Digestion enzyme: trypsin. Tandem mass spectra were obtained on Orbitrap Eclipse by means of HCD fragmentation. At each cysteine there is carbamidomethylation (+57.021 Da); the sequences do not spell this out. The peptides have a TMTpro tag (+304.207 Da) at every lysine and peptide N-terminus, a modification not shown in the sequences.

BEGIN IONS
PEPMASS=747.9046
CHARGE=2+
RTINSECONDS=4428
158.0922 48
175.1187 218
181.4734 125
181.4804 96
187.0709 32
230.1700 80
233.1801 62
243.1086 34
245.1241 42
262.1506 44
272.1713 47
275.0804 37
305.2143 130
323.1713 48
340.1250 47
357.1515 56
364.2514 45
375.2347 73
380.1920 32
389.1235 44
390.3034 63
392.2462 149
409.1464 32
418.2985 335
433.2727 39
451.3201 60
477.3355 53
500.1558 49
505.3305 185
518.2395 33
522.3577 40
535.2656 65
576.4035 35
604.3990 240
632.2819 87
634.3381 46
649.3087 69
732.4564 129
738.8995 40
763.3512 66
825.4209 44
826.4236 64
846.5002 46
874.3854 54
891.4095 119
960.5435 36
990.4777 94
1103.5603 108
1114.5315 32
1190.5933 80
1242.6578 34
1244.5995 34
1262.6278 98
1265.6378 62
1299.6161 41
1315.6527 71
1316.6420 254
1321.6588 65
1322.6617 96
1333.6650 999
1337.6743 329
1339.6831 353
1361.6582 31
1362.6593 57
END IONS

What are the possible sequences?
SLVQNNCLSR, 0.99

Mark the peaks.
{"158.09": "y(1)-NH3", "175.12": "y(1)", "245.12": "y(2)-NH3", "262.15": "y(2)", "305.21": "cleaved tag", "357.15": "internal-QNN", "364.25": "a(1)", "375.23": "y(3)", "389.12": "internal-NNC", "392.25": "b(1)", "477.34": "a(2)", "505.33": "b(2)", "518.24": "y(4)-NH3", "535.27": "y(4)", "576.40": "a(3)", "604.40": "b(3)", "632.28": "y(5)-NH3", "649.31": "y(5)", "732.46": "b(4)", "738.90": "precursor-H2O++", "763.35": "y(6)", "846.50": "b(5)", "874.39": "y(7)-NH3", "891.41": "y(7)", "960.54": "b(6)", "990.48": "y(8)", "1103.56": "y(9)"}

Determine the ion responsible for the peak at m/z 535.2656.
For m/z 535.2656, the assignment is y(4): the last 4 residues (CLSR), charge 1+.

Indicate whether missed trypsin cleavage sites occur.
No site was missed.

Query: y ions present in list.
y1, y2, y3, y4, y5, y6, y7, y8 and y9.